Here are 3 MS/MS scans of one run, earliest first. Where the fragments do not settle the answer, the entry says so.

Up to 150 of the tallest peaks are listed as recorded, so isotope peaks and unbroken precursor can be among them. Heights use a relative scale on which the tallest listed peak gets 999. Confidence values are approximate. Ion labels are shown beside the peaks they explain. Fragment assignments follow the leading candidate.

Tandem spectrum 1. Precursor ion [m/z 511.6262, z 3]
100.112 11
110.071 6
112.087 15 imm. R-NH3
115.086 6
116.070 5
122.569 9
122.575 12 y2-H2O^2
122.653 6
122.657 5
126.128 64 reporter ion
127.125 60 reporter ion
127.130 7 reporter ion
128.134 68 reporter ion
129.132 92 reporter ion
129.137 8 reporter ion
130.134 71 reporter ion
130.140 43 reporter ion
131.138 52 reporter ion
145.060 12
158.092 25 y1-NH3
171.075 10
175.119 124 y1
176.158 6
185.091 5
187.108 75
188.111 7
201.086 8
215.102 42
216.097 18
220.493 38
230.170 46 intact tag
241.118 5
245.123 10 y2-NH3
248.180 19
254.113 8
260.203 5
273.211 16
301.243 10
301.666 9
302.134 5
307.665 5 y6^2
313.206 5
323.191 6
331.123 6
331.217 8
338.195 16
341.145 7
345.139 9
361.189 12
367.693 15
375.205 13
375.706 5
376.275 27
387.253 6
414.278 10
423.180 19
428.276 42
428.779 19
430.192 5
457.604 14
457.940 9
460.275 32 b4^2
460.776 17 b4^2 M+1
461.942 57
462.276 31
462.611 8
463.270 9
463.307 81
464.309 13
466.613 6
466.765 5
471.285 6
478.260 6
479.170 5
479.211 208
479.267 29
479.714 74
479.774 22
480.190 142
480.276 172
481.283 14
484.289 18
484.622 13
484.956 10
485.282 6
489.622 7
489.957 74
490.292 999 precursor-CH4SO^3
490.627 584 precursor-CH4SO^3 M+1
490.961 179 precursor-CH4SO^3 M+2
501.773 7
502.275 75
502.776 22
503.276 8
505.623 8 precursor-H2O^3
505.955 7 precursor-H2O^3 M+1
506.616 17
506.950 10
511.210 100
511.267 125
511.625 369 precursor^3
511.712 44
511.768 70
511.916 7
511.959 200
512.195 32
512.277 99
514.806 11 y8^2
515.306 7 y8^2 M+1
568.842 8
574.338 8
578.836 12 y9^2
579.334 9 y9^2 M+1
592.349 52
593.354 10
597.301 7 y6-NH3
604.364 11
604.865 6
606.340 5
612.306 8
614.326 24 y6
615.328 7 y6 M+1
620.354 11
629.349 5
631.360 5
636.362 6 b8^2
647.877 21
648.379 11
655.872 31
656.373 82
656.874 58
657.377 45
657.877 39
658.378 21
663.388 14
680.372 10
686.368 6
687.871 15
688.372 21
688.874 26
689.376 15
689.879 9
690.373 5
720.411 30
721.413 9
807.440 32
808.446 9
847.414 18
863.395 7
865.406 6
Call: [TMT6plex]-M[Oxidation]QGK[TMT6plex]PPSASR (leaning)

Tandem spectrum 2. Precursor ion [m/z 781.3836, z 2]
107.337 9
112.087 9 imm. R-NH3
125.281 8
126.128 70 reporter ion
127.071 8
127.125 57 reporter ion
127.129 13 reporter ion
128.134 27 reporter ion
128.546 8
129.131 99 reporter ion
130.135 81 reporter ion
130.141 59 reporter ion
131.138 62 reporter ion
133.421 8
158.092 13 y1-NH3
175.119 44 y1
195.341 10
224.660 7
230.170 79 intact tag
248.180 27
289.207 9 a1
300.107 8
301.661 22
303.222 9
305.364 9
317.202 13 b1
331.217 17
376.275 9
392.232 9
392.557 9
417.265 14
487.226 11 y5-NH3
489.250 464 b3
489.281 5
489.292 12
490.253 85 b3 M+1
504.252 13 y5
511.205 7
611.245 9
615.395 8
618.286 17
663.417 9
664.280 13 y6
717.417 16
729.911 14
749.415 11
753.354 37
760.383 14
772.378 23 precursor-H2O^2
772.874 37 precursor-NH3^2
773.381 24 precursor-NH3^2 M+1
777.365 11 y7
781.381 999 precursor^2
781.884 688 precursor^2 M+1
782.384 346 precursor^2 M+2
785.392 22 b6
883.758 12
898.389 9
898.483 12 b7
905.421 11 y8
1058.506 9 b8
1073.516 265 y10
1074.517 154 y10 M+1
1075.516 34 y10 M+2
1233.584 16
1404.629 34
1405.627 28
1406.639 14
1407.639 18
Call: [TMT6plex]-SGDPAQLC[Carbamidomethyl]GNASR (fairly confident)
Theoretical neutral mass: 1560.7517 Da
From protein: UDP-glucose 4-epimerase (galE, A0ABX6NNA8)
Organism: Oceanidesulfovibrio marinus

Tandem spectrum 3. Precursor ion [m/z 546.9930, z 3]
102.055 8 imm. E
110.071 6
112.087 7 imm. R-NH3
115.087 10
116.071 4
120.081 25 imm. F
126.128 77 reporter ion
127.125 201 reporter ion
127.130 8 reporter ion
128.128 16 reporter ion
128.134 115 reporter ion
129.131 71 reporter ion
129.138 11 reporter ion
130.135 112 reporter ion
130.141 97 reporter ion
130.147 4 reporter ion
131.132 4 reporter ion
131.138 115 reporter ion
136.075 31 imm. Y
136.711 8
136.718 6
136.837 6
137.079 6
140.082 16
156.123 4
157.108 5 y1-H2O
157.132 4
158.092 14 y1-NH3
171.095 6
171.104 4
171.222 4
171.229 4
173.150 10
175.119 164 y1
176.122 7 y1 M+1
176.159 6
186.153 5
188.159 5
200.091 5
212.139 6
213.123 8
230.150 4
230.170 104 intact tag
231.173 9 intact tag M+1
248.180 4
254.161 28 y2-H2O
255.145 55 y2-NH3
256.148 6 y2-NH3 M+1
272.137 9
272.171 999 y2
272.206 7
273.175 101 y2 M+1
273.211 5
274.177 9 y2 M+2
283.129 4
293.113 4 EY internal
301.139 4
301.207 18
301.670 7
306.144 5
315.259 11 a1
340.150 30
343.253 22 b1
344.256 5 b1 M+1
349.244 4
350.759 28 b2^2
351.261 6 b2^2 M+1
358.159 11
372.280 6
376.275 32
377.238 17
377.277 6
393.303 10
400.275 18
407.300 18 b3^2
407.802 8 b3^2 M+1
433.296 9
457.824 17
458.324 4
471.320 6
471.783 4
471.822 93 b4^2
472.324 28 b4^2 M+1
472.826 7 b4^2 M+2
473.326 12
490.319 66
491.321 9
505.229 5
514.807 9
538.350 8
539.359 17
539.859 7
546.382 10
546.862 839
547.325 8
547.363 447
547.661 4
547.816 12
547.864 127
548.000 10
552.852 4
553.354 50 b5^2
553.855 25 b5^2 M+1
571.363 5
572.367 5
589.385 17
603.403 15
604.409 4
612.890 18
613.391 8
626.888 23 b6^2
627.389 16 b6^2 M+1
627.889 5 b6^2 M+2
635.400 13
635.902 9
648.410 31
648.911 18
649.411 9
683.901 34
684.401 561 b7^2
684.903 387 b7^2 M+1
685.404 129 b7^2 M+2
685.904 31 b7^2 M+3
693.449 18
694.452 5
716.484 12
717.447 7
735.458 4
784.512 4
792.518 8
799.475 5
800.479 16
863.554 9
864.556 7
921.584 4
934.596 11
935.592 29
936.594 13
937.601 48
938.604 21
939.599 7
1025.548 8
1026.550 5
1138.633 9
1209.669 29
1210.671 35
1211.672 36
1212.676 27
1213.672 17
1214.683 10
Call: [TMT6plex]-IK[TMT6plex]LEYFDPR (confident)
Theoretical neutral mass: 1637.9547 Da

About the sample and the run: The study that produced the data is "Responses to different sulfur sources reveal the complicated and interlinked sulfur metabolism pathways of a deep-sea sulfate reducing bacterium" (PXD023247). The sample was sourced from Oceanidesulfovibrio marinus. Conditions of this sample: run type: fraction series; strain: CS1; material: cells. Cleaved with trypsin. The measurements used Q Exactive Plus as the mass spectrometer and HCD for fragmentation.